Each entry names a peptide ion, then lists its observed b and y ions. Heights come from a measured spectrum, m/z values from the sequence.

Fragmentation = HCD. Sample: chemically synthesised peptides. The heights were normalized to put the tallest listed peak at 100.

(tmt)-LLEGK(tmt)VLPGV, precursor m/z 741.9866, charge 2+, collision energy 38
272.160 , 30 "y3";
343.254 , 28 "b1";
385.245 , 5 "y4";
456.338 , 13 "b2";
500.334 , 36 "b5(2+)";
549.868 , 80 "b6(2+)";
585.381 , 13 "b3";
606.410 , 100 "b7(2+)";
642.402 , 3 "b4";
654.936 , 2 "b8(2+)";
683.447 , 6 "b9(2+)";
841.571 , 4 "y6";
898.592 , 4 "y7";
999.660 , 5 "b5";
1027.635 , 4 "y8";
1098.729 , 5 "b6";
1140.719 , 4 "y9";
1211.813 , 4 "b7"

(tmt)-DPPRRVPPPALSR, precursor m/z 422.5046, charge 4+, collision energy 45
175.119 , 17 "y1";
262.151 , 5 "y2";
272.166 , 2 "y5(2+)";
320.692 , 5 "y6(2+)";
345.197 , 100 "b1";
369.219 , 2 "y7(2+)";
375.235 , 6 "y3";
382.231 , 1 "b8(3+)";
415.923 , 2 "y11(3+)";
418.753 , 2 "y8(2+)";
442.250 , 3 "b2";
446.272 , 14 "y4";
448.274 , 10 "y12(3+)";
543.325 , 31 "y5";
640.378 , 9 "y6";
737.430 , 7 "y7";
836.499 , 2 "y8"

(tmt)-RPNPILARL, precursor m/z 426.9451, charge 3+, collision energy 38
132.102 , 10 "y1";
193.639 , 23 "b1(2+)";
288.203 , 5 "y2";
299.187 , 31 "b3(2+)";
341.734 , 11 "y6(2+)";
347.714 , 35 "b4(2+)";
359.240 , 92 "y3";
386.271 , 8 "b1";
404.256 , 86 "b5(2+)";
460.798 , 75 "b6(2+)";
472.324 , 100 "y4";
483.324 , 11 "b2";
496.316 , 30 "b7(2+)";
585.408 , 20 "y5";
597.367 , 4 "b3";
682.461 , 25 "y6";
796.504 , 2 "y7";
807.504 , 7 "b5";
893.557 , 9 "y8";
920.588 , 1 "b6"

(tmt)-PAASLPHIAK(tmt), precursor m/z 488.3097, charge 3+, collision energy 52
224.160 , 2 "y2(2+)";
327.223 , 2 "b1";
349.232 , 1 "y4(2+)";
376.276 , 30 "y1";
398.260 , 44 "b2";
447.313 , 57 "y2";
469.297 , 69 "b3";
556.329 , 100 "b4";
560.397 , 20 "y3";
669.413 , 23 "b5";
697.456 , 3 "y4"

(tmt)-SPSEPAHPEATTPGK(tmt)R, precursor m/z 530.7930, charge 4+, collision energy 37
175.119 , 2 "y1";
317.202 , 5 "b1";
343.729 , 2 "y4(2+)";
395.898 , 8 "y9(3+)";
441.584 , 6 "y10(3+)";
444.777 , 1 "y6(2+)";
468.243 , 5 "b7(2+)";
480.295 , 13 "y7(2+)";
497.614 , 4 "y12(3+)";
501.287 , 3 "b3";
544.817 , 10 "y8(2+)";
593.343 , 100 "y9(2+)";
601.990 , 2 "y15(3+)";
630.330 , 23 "b4";
661.873 , 4 "y10(2+)";
686.451 , 2 "y4";
697.391 , 2 "y11(2+)";
727.382 , 4 "b5";
745.917 , 3 "y12(2+)";
798.419 , 34 "b6";
935.478 , 2 "b7";
959.584 , 1 "y7";
1185.679 , 2 "y9"

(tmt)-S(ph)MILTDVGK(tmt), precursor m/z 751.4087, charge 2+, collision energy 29
376.276 , 100 "y1";
397.169 , 41 "b1";
433.297 , 37 "y2";
532.366 , 79 "y3";
641.293 , 34 "b3";
647.393 , 23 "y4";
748.440 , 53 "y5";
754.377 , 29 "b4";
861.524 , 51 "y6";
970.452 , 24 "b6";
974.608 , 21 "y7";
1069.520 , 10 "b7";
1105.649 , 29 "y8";
1126.542 , 6 "b8"

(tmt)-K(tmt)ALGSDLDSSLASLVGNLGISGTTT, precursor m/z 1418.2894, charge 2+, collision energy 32
221.113 , 5 "y2";
466.214 , 18 "y5";
579.298 , 9 "y6";
587.428 , 25 "b1";
636.320 , 19 "y7";
658.465 , 15 "b2";
749.404 , 17 "y8";
771.549 , 22 "b3";
808.967 , 71 "b12(2+)";
828.571 , 7 "b4";
852.483 , 100 "b13(2+)";
863.447 , 4 "y9";
909.025 , 52 "b14(2+)";
915.603 , 7 "b5";
920.468 , 20 "y10";
958.559 , 85 "b15(2+)";
987.070 , 28 "b16(2+)";
1019.537 , 10 "y11";
1030.630 , 49 "b6";
1044.091 , 78 "b17(2+)";
1100.633 , 68 "b18(2+)";
1129.144 , 67 "b19(2+)";
1143.714 , 12 "b7";
1185.686 , 37 "b20(2+)";
1229.202 , 19 "b21(2+)";
1257.713 , 9 "b22(2+)";
1258.741 , 49 "b8";
1308.236 , 11 "b23(2+)";
1345.773 , 11 "b9";
1358.760 , 4 "b24(2+)";
1432.805 , 10 "b10";
1545.889 , 15 "b11";
1616.926 , 20 "b12";
1703.958 , 8 "b13";
1817.042 , 7 "b14";
1916.110 , 8 "b15"

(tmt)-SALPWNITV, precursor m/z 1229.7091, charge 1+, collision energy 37
219.134 , 2 "y2";
317.202 , 28 "b1";
388.239 , 100 "b2";
501.323 , 82 "b3";
598.376 , 6 "b4";
729.393 , 1 "y6";
784.456 , 7 "b5";
898.498 , 14 "b6";
1011.582 , 2 "b7"

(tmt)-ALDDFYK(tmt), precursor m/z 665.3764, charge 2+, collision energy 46
301.207 , 87 "b1";
376.276 , 38 "y1";
414.291 , 22 "b2";
529.318 , 50 "b3";
539.339 , 22 "y2";
644.345 , 100 "b4";
686.407 , 16 "y3";
791.414 , 9 "b5";
801.434 , 6 "y4";
916.461 , 3 "y5";
954.477 , 2 "b6";
1029.545 , 2 "y6"

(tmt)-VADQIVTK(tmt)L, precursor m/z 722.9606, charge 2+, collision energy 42
329.239 , 68 "b1";
400.276 , 24 "b2";
489.360 , 23 "y2";
515.303 , 100 "b3";
590.407 , 33 "y3";
643.361 , 56 "b4";
657.413 , 4 "b8(2+)";
689.476 , 23 "y4";
756.445 , 32 "b5";
802.560 , 7 "y5";
855.514 , 17 "b6";
930.619 , 8 "y6";
956.561 , 5 "b7";
1045.646 , 4 "y7";
1116.683 , 6 "y8"

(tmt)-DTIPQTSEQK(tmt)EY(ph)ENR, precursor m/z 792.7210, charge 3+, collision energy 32
175.119 , 35 "y1";
289.162 , 49 "y2";
345.197 , 36 "b1";
446.245 , 33 "b2";
559.329 , 100 "b3";
574.271 , 8 "y6(2+)";
638.300 , 11 "y7(2+)";
661.234 , 14 "y4";
702.822 , 5 "y8(2+)";
746.338 , 9 "y9(2+)";
784.440 , 13 "b5";
790.277 , 8 "y5";
796.861 , 11 "y10(2+)";
858.464 , 11 "b11(2+)";
885.488 , 6 "b6";
909.417 , 36 "y12(2+)";
965.959 , 7 "y13(2+)";
1016.483 , 7 "y14(2+)";
1044.501 , 10 "b13(2+)";
1101.522 , 18 "b14(2+)"

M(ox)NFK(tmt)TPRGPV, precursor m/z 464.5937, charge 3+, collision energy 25
118.086 , 3 "y1";
215.139 , 5 "y2";
262.086 , 23 "b2";
263.161 , 7 "y5(2+)";
272.160 , 4 "y3";
313.685 , 3 "y6(2+)";
383.710 , 35 "b4(2+)";
409.154 , 13 "b3";
434.233 , 21 "b5(2+)";
492.314 , 76 "y7(2+)";
525.314 , 100 "y5";
560.810 , 9 "b7(2+)";
565.848 , 91 "y8(2+)";
589.321 , 12 "b8(2+)";
622.869 , 38 "y9(2+)";
626.362 , 44 "y6"